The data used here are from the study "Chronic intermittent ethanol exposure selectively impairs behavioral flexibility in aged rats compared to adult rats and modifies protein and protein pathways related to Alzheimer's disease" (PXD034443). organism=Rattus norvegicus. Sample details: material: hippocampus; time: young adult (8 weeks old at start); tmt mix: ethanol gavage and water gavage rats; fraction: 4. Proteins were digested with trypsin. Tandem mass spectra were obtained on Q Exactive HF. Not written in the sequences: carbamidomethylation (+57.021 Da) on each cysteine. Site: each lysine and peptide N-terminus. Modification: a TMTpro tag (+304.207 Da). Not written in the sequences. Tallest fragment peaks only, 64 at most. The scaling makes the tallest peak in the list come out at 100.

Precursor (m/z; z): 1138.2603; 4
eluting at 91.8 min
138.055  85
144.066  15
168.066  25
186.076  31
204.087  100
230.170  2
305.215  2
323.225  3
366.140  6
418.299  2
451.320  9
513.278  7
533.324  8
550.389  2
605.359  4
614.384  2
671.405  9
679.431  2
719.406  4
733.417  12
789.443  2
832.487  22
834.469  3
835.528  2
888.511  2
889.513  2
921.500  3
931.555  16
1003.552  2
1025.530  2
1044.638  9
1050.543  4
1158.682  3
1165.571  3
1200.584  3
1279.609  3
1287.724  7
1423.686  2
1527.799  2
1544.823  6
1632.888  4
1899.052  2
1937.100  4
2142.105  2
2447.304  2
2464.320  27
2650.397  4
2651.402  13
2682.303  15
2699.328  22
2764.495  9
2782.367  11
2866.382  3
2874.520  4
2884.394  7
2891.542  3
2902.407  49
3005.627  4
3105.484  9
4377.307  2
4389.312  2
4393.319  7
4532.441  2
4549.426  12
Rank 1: LDWLGNCSGLNDESYGYK plus an N-glycan near 1851 Da; its composition is open
Chance of being right: 0.90
Next best: n/a
Measured neutral mass: 4549.012 Da
Labelled peaks:
451.320 → y1
614.384 → y2
671.405 → y3
834.469 → y4
921.500 → y5
1050.543 → y6
1165.571 → y7
1279.609 → y8
418.299 → b1
533.324 → b2
719.406 → b3
832.487 → b4
889.513 → b5
1003.552 → b6
138.055 → HexNAc fragment oxonium
144.066 → HexNAc fragment oxonium
168.066 → HexNAc-2H2O oxonium
186.076 → HexNAc-H2O oxonium
204.087 → HexNAc oxonium
366.140 → HexHexNAc oxonium
2699.328 → Y0
2902.407 → Y1
3105.484 → Y2
305.215 → intact tag